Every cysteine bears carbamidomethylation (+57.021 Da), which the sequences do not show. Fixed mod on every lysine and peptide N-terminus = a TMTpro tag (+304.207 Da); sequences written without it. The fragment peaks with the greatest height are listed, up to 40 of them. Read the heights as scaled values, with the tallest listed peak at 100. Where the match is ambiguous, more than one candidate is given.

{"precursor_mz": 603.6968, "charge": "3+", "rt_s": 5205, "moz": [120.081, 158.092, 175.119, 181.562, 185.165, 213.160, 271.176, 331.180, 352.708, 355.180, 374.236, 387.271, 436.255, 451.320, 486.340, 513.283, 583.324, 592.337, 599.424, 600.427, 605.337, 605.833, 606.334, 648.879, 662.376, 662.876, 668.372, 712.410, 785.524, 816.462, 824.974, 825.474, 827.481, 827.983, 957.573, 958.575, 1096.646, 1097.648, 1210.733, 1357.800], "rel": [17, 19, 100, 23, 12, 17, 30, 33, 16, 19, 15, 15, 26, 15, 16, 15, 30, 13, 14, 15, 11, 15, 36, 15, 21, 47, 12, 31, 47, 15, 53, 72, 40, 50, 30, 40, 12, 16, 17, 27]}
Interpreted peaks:
  175.119 y1 +R
  387.271 y3 +VL
  486.340 y4 +V
  599.424 y5 +I
  785.524 y7 +SV
  957.573 y9 +GD
  436.255 b1 +M
  583.324 b2 +F
  605.833 b8^2
  662.376 b9^2 +I
  158.092 y1-NH3
  271.176 y2-NH3
  1096.646 y10-NH3
  120.081 imm. F
  1097.648 y10-NH3 M+1
Interpretation: MFLRGDSVIVVLR
Assignment confidence: confident
Formula: C76[13C]7H142N20[15N]2O20S; Mass error: +1.0 ppm; Intensity explained: 38%; Bonds covered: 8 of 12; Protein's organism: Homo sapiens; Order not shown by the fragments: L3-R4, G5-D6, S7-V8, V11-L12

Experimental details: Sampled organism(s): Homo sapiens. Conditions of this sample: strain: HEK293T; material: cell lysate; extract: DBIA-labelled cysteine peptides, streptavidin enrichment. Protease for the digest: trypsin. Fragment spectra were generated by HCD and measured on Orbitrap Eclipse.